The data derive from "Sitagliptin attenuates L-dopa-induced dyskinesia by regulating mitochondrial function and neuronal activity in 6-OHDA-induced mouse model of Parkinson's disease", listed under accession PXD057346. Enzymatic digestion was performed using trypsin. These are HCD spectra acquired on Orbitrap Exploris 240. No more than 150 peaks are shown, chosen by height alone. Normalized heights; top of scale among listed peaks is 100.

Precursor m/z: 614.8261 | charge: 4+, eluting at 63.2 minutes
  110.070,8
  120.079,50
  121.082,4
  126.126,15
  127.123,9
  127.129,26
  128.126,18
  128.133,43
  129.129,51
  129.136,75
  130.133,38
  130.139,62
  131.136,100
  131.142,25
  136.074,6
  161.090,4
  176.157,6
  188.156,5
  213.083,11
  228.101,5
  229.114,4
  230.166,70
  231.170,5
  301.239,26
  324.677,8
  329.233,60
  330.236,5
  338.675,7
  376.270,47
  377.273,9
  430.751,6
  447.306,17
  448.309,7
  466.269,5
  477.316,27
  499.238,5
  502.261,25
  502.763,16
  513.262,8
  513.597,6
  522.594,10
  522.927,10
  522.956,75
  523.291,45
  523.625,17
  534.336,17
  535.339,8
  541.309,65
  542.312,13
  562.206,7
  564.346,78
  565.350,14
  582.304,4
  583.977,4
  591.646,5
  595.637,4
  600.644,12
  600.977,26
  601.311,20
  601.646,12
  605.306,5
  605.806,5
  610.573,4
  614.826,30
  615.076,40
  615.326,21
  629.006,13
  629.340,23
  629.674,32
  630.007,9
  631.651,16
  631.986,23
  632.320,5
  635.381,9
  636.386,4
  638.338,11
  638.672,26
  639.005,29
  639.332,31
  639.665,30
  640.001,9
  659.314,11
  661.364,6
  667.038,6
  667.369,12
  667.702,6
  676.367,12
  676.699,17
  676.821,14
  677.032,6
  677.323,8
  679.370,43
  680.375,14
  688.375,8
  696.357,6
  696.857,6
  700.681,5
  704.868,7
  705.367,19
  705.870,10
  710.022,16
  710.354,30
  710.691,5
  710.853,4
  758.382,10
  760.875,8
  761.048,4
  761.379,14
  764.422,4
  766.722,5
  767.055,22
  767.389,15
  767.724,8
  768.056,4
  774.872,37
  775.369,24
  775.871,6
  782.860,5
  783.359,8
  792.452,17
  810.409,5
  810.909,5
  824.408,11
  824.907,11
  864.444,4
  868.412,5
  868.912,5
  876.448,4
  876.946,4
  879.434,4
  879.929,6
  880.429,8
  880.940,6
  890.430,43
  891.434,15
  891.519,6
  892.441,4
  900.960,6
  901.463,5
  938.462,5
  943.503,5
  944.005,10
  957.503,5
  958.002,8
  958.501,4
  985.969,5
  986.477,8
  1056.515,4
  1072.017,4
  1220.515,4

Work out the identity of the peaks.
376.270 y1
477.316 y2
564.346 y3
679.370 y4
792.452 y5
891.519 y6
522.956 y11(3+)
639.332 y14(3+)
710.022 y16(3+)
329.233 b1
541.309 b3
688.375 b4
890.430 b6
522.594 b11(3+)
631.651 b14(3+)
661.364 y4-H2O
876.448 y13-NH3(2+)
710.354 b10-NH3(2+)
774.872 b11-NH3(2+)
824.408 b12-NH3(2+)
938.462 b14-NH3(2+)
301.239 a1
610.573 p-NH3(4+)
614.826 p(4+)
213.083 internal-PD
229.114 internal-EV
562.206 internal-PDFSD
120.079 imm F
136.074 imm Y
230.166 tag ion
126.126 reporter
127.123 reporter
127.129 reporter
128.126 reporter
128.133 reporter
129.129 reporter
129.136 reporter
130.133 reporter
130.139 reporter
131.136 reporter
131.142 reporter
121.082 imm F+i
231.170 tag ion+i
330.236 b1+i
377.273 y1+i
522.927 b11(3+)+i
523.291 y11(3+)+i
523.625 y11(3+)+2i
542.312 b3+i
565.350 y3+i
615.076 p(4+)+i
615.326 p(4+)+2i
631.986 b14(3+)+i
632.320 b14(3+)+2i
639.665 y14(3+)+i
640.001 y14(3+)+2i
680.375 y4+i
710.853 b10-NH3(2+)+i
775.369 b11-NH3(2+)+i
775.871 b11-NH3(2+)+2i
824.907 b12-NH3(2+)+i
876.946 y13-NH3(2+)+i
891.434 b6+i
892.441 b6+2i

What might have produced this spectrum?
#1 [+229.1629]-VPDFSDYRRAEVLDSTK[+229.1629] - 0.99

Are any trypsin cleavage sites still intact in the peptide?
Missed cleavages: 2; C-terminal to R8 and R9.

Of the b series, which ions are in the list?
b1, b3, b4, b6, b11 and b14.

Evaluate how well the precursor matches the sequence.
Using the theoretical m/z of 614.8351, one obtains an error of -14.6 ppm.